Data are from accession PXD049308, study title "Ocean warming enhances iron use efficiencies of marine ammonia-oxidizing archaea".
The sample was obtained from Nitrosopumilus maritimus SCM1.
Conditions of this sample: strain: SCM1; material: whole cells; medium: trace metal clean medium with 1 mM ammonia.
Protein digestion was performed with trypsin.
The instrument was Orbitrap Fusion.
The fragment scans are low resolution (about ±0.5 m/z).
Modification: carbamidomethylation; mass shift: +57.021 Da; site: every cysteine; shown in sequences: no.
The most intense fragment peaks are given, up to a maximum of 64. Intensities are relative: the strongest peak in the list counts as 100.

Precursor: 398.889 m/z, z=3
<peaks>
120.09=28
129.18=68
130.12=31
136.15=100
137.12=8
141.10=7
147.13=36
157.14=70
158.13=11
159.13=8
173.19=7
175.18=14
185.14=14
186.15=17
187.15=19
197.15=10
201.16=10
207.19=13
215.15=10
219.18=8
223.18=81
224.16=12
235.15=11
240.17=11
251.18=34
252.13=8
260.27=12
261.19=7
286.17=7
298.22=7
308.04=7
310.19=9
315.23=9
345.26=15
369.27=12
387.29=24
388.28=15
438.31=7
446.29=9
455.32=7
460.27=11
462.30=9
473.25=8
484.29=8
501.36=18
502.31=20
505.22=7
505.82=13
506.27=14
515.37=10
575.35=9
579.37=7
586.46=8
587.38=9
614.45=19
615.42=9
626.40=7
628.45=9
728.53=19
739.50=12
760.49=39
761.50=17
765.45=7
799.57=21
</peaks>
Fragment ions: y1 (147.13), y2 (260.27), y3 (446.29), y4 (575.35), y6 (760.49), y7^2 (462.30), y8^2 (505.82), b2 (185.14), y1-H2O (129.18), a2 (157.14), Y immonium (136.15), y6 iso1 (761.50)
Top candidate: AISYGKEWLK
P(correct): 0.99
Elemental formula: C57H87N13O15; Calculated monoisotopic mass: 1193.6445 Da; Intensity explained: 36%; Backbone bonds with an ion: 7 of 9; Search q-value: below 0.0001; Organism: Nitrosopumilus maritimus; Measured neutral mass: 1193.645 Da; Order not shown by the fragments: A1-I2, G5-K6